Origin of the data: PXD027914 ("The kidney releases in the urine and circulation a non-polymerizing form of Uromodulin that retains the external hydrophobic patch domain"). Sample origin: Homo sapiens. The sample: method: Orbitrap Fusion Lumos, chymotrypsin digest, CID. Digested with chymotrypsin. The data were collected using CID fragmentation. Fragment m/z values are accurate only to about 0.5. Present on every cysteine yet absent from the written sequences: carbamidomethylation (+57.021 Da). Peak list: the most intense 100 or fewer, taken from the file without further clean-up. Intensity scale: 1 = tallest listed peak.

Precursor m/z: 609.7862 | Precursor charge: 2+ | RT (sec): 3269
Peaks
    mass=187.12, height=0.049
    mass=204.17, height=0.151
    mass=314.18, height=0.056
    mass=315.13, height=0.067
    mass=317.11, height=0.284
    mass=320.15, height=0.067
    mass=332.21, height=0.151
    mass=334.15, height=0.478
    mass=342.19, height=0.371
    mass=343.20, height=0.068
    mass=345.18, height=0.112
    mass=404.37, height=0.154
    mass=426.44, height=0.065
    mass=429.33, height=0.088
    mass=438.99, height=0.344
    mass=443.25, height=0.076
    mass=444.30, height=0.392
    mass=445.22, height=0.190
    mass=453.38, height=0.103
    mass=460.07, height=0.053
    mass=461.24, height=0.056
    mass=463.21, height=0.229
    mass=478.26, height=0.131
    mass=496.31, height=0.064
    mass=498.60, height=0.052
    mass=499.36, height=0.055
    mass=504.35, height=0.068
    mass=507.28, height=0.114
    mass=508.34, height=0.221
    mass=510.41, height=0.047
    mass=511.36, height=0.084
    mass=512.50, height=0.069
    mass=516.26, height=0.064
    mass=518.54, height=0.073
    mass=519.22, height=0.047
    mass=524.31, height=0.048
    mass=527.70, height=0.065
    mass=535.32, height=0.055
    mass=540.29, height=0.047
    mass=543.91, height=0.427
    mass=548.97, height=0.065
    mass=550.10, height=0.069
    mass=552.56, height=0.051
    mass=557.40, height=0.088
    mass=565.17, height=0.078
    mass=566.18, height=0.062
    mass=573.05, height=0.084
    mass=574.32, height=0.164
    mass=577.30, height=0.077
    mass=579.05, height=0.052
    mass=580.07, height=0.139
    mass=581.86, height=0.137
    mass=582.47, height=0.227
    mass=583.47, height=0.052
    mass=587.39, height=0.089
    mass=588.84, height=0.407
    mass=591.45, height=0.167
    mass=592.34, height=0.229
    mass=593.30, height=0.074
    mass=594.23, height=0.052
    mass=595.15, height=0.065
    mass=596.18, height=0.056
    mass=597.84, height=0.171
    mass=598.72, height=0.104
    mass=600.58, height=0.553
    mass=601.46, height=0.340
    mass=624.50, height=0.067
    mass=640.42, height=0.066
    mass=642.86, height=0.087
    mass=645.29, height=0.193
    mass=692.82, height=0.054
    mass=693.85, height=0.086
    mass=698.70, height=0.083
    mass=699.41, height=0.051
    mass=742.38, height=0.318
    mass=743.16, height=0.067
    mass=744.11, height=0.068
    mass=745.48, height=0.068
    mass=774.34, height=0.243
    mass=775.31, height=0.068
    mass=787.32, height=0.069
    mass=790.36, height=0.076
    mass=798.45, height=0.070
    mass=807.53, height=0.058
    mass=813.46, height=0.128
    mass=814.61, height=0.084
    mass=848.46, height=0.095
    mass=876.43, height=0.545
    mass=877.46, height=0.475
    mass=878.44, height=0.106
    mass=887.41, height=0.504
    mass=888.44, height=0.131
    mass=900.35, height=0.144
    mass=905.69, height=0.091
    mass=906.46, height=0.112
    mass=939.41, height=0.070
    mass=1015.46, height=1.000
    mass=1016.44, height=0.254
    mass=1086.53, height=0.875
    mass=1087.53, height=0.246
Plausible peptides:
1. FPPSSEELQAN (99%)
PTMs: none | Theoretical neutral mass: 1217.5564 Da | Intensity explained: 35% | Bonds covered: 8 of 10 | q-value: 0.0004 | Termini: one end was not made by the enzyme | Order not shown by the fragments: F1-P3
Fragment ions: 187.12 -> y2-NH3; 204.17 -> y2; 315.13 -> y3-NH3; 332.21 -> y3; 342.19 -> b3; 429.33 -> b4; 445.22 -> y4; 516.26 -> b5; 574.32 -> y5; 600.58 -> precursor-H2O 2+; 645.29 -> b6; 774.34 -> b7; 775.31 -> b7 iso1; 790.36 -> y7; 887.41 -> b8; 888.44 -> b8 iso1; 1015.46 -> b9; 1016.44 -> b9 iso1; 1086.53 -> b10; 1087.53 -> b10 iso1